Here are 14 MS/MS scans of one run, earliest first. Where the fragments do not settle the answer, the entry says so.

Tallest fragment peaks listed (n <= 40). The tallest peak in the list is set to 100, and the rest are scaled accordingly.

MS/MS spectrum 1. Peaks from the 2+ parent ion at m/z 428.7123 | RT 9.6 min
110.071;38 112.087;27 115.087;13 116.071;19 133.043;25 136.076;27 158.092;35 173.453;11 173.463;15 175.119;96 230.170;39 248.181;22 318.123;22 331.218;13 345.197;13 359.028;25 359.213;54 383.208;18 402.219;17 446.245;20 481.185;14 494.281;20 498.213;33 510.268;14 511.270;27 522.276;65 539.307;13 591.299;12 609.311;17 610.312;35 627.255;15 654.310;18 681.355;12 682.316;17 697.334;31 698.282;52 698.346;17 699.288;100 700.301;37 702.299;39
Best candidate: not identified
Precursor neutral mass: 855.410 Da

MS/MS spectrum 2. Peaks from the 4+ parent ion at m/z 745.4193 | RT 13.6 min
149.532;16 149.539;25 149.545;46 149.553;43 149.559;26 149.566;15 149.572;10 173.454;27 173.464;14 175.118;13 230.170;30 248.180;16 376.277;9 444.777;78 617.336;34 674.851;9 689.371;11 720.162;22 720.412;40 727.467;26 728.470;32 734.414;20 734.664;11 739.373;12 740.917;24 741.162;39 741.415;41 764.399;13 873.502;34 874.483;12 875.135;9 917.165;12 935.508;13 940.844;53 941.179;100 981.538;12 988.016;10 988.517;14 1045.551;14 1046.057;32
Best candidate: no confident match
Precursor neutral mass: 2977.648 Da

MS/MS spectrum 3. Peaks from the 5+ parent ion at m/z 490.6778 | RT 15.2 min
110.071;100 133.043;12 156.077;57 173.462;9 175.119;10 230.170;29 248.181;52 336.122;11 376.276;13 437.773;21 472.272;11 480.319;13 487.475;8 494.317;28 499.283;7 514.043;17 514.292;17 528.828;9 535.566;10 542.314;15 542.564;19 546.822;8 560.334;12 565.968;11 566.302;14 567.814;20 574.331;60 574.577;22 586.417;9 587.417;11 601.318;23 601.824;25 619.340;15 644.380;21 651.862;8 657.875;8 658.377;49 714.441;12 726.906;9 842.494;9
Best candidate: no reliable match
Precursor neutral mass: 2448.353 Da

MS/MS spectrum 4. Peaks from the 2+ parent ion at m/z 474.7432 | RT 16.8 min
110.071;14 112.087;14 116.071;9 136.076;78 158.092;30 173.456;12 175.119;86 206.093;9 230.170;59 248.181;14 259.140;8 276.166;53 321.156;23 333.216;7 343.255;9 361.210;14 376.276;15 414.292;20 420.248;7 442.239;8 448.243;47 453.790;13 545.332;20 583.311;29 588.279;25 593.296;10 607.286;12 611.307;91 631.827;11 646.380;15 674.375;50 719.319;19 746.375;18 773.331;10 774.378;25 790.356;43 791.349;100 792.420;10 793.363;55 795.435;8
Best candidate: unassigned
Precursor neutral mass: 947.472 Da

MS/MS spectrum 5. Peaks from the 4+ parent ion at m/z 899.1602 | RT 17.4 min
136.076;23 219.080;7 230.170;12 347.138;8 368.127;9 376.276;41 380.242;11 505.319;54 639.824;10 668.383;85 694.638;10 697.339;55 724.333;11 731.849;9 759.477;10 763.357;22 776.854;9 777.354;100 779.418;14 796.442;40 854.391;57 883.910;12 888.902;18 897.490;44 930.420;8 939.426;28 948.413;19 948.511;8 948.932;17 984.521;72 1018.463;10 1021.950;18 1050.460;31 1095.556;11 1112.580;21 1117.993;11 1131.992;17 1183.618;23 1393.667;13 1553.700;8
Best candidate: no reliable match
Precursor neutral mass: 3592.612 Da

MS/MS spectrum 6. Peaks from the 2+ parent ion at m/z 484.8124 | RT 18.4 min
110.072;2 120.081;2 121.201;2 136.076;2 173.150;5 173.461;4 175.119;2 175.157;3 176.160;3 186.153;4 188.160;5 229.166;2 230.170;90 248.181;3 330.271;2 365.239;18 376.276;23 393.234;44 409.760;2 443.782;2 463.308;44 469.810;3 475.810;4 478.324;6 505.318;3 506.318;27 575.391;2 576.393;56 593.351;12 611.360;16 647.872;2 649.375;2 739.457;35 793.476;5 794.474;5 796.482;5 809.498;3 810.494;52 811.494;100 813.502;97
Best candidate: no peptide assigned
Precursor neutral mass: 967.610 Da

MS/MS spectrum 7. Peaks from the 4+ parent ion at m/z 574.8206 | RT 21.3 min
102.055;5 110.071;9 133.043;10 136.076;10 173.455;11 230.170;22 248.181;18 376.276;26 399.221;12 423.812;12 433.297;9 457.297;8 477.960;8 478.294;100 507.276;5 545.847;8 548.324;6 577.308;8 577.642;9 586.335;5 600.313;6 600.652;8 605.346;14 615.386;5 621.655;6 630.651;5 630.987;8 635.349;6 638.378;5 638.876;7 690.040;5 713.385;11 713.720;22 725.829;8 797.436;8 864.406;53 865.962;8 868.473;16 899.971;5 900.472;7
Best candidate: (tmt)-NYAGNDWREDLK(tmt)K(tmt), toss-up, 60%
Precursor neutral mass: 2295.253 Da
Assignments: 102.055 = imm(E), 136.076 = imm(Y), 230.170 = whole tag, 376.276 = y1, 423.812 = y3 2+, 478.294 = y7 3+, 507.276 = b2, 545.847 = y5 2+, 615.386 = y6-NH3 2+, 725.829 = b10 2+, 864.406 = b6

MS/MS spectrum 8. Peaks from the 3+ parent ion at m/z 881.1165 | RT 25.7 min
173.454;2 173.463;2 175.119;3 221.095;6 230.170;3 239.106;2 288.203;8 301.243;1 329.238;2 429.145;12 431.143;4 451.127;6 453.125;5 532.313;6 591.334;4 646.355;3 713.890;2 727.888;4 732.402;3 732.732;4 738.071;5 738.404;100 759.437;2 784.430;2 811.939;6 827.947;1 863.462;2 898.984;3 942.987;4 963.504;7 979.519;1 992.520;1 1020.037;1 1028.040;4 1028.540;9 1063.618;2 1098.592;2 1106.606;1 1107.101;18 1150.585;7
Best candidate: unknown
Precursor neutral mass: 2640.328 Da

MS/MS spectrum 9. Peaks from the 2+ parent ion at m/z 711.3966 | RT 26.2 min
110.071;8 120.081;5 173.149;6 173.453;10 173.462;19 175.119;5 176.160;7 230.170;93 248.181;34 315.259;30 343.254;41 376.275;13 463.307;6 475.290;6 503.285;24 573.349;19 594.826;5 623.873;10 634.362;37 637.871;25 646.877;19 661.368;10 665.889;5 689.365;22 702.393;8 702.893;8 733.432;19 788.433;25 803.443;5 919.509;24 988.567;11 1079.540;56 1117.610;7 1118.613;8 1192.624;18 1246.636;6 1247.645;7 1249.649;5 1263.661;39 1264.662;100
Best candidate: (tmt)-IC(cam)WVK(tmt)EE, very likely, 85%
Modified residues: a TMT 6/10/11-plex tag on the N-terminus, carbamidomethylation on C2 and a TMT 6/10/11-plex tag on K5; Bonds covered: 6 of 6; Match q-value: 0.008; Protein: Trifunctional purine biosynthetic protein adenosine-3 (GART, P22102); Precursor neutral mass: 1420.779 Da
Assignments: 230.170 = whole tag, 315.259 = a1, 343.254 = b1, 475.290 = a2, 503.285 = b2, 573.349 = b5 2+, 634.362 = y3, 637.871 = b6 2+, 661.368 = a3, 689.365 = b3, 702.393 = p-H2O 2+, 702.893 = p-H2O 2+ isotope, 733.432 = y4, 788.433 = b4, 803.443 = int. C(cam)WVK(tmt), 919.509 = y5, 1079.540 = y6

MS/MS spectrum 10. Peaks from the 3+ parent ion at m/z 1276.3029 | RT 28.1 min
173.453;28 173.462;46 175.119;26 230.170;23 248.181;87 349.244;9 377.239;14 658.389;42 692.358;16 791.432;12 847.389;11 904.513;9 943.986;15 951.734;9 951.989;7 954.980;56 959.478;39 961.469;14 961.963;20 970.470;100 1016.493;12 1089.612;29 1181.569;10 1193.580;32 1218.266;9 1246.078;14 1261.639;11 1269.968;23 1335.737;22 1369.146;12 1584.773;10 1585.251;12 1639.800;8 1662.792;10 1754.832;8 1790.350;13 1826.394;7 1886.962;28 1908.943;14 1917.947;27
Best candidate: unknown
Precursor neutral mass: 3825.887 Da

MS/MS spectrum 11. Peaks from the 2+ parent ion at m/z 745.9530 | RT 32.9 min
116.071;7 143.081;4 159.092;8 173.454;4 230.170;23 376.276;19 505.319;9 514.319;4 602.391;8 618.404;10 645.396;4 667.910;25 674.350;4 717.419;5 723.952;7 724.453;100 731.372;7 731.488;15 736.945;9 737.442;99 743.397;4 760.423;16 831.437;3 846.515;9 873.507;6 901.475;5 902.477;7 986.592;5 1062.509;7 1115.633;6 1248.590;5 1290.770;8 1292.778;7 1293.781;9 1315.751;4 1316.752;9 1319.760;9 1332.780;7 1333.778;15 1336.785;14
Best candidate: unidentified
Precursor neutral mass: 1489.891 Da

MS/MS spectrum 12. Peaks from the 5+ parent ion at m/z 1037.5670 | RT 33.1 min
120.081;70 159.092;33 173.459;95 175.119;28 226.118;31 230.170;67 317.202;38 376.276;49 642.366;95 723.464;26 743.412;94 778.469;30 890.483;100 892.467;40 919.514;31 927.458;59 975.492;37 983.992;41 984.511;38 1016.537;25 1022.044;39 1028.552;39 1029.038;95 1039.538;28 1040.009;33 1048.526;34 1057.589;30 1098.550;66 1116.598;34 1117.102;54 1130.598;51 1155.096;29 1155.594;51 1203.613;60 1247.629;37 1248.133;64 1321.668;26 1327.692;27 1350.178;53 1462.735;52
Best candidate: unidentified
Precursor neutral mass: 5182.799 Da

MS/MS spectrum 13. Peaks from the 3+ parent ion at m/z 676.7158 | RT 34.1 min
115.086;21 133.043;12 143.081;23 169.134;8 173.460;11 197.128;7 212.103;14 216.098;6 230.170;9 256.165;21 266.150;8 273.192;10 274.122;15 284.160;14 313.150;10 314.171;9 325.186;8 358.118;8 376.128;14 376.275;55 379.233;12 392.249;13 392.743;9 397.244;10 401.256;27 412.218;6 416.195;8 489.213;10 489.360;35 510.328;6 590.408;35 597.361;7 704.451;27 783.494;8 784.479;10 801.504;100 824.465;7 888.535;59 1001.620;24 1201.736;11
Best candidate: unidentified
Precursor neutral mass: 2027.126 Da

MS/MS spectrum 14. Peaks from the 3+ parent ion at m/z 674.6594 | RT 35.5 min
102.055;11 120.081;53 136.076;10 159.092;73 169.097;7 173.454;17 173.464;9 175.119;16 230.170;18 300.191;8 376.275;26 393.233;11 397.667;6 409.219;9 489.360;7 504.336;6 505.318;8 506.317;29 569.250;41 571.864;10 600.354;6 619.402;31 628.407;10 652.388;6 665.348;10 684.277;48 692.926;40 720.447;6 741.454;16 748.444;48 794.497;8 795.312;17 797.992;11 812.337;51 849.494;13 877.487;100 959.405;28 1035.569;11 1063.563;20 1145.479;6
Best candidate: unidentified
Precursor neutral mass: 2020.956 Da

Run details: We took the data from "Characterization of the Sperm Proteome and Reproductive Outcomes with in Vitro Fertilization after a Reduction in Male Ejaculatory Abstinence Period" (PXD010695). Species sampled: Homo sapiens. The protease used was trypsin. MS2 spectra: HCD, acquired on Orbitrap Fusion.